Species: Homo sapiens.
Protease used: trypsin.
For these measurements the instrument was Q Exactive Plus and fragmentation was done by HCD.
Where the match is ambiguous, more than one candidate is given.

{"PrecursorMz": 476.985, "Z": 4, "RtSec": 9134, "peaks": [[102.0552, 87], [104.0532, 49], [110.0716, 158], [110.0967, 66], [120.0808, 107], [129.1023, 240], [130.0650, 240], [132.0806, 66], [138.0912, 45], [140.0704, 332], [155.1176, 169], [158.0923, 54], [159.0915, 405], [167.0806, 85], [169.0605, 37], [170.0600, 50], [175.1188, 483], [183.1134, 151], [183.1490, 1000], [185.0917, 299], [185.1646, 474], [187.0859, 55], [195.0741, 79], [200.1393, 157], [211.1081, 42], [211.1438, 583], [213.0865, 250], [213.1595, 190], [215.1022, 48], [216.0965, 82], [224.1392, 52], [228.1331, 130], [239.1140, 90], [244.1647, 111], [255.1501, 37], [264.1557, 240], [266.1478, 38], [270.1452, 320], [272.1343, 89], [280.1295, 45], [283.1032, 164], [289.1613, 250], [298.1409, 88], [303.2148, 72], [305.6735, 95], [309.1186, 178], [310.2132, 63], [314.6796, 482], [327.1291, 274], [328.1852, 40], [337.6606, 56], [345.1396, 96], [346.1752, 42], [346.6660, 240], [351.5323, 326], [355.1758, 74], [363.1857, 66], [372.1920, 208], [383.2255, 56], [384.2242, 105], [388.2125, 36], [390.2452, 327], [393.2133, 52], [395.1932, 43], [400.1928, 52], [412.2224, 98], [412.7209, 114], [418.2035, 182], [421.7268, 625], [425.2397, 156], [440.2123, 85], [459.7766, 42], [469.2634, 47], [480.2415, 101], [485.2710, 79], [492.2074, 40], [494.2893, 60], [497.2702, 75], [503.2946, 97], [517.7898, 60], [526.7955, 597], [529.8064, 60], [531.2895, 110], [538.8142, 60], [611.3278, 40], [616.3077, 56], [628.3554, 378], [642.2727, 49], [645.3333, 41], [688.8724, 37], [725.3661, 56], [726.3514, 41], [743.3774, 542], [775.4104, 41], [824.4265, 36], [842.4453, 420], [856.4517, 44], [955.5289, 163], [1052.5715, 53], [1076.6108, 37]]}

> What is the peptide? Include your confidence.
ETNLDS[Phospho]LPLVDTHSKR, probable, 85% or ET[Phospho]NLDSLPLVDTHSKR, unlikely, 15%
The doubt is over which residue is modified.

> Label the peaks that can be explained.
175.12 y1 +R, 303.21 y2 +K, 390.25 y3 +S, 264.16 y4++ +H, 628.36 y5 +T, 314.68 y5++, 743.38 y6 +D, 372.19 y6++, 842.45 y7 +V, 421.73 y7++, 955.53 y8 +L, 526.80 y9++ +P, 351.53 y9+++, 345.14 b3 +ETN, 158.09 y1-NH3, 255.15 y4-H2O++, 611.33 y5-NH3, 305.67 y5-H2O++, 725.37 y6-H2O, 726.35 y6-NH3, 363.19 y6-H2O++, 412.72 y7-H2O++, 469.26 y8-H2O++, 517.79 y9-H2O++, 213.09 b2-H2O, 327.13 b3-H2O, 440.21 b4-H2O, 642.27 b6-H3PO4, 102.06 a1, 183.15 internal LP-CO, 185.16 internal LV-CO, 200.14 internal NL-CO, 211.14 internal LP, 213.16 internal LV, 215.10 internal VD, 216.10 internal TN, 228.13 internal NL, 239.11 internal TH, 310.21 internal PLV, 328.19 internal LVD, 425.24 internal PLVD, 110.07 immonium H

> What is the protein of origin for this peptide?
Vimentin (VIM, P08670), residues 425 to 440.

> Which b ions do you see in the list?
b3.